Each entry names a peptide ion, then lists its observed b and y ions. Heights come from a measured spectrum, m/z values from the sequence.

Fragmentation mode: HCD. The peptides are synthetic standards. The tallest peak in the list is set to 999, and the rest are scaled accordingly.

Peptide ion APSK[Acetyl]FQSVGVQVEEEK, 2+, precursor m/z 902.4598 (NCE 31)
147.113 220 y_1
169.097 190 b_2
256.129 60 b_3
276.155 230 y_2
405.198 230 y_3
426.235 410 b_4
472.745 50 b_9++
534.241 440 y_4
573.303 280 b_5
633.309 300 y_5
701.362 200 b_6
761.368 320 y_6
788.394 50 b_7
860.436 150 y_7
866.941 320 y_15++
887.462 70 b_8
917.457 999 y_8
944.484 80 b_9
1016.526 340 y_9
1043.552 160 b_10
1103.558 739 y_10
1231.616 390 y_11
1378.685 569 y_12
1635.822 160 y_14

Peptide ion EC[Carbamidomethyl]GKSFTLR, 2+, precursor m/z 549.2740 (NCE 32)
175.119 240 y_1
288.203 80 y_2
290.081 130 b_2
347.102 20 b_3
376.227 50 y_6++
389.251 160 y_3
404.737 120 y_7++
484.753 500 y_8++
536.319 290 y_4
562.229 10 b_5
623.351 999 y_5
751.446 110 y_6
808.468 599 y_7
968.498 20 y_8

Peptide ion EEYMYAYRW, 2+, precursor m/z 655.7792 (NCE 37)
205.097 60 y_1
259.092 559 b_2
361.198 130 y_2
422.156 100 b_3
524.262 220 y_3
595.299 639 y_4
758.362 999 y_5
889.403 490 y_6
1052.466 320 y_7
1181.508 20 y_8